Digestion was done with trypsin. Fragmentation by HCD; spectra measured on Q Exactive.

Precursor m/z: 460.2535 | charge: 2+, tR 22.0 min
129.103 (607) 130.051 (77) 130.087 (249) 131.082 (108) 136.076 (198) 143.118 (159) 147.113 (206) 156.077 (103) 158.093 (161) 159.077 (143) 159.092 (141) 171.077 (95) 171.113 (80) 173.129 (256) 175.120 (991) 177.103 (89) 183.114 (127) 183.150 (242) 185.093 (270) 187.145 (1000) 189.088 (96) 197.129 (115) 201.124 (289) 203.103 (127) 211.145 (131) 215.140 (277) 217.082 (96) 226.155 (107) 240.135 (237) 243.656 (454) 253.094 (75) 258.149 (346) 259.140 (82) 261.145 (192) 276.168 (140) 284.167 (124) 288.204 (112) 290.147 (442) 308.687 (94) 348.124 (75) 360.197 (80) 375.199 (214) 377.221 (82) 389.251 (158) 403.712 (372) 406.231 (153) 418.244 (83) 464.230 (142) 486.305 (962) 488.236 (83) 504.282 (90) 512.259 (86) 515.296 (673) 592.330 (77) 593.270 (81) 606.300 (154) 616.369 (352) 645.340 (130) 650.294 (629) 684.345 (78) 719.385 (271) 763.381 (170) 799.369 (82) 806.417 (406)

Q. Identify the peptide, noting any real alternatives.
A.
1. ISGFPKN[Deamidated]R (fairly confident, 85%)
2. LSGFPKN[Deamidated]R (doubtful, 10%)

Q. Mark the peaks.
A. y1-NH3+ 158.093; a2+ 173.129; y1+ 175.120; b2-H2O+ 183.114; b2+ 201.124; b3-H2O+ 240.135; b3+ 258.149; y2+ 290.147; y6++ 360.197; y7++ 403.712; y3+ 418.244; y4+ 515.296; y5-NH3+ 645.340; y6+ 719.385; y7+ 806.417

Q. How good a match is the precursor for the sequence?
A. Error in ppm: +0.1 (calculated m/z 460.2534).

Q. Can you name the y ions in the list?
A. y1, y2, y3, y4, y6 and y7.

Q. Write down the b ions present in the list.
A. b2 and b3.

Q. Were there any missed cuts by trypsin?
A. The count is 1, after K6.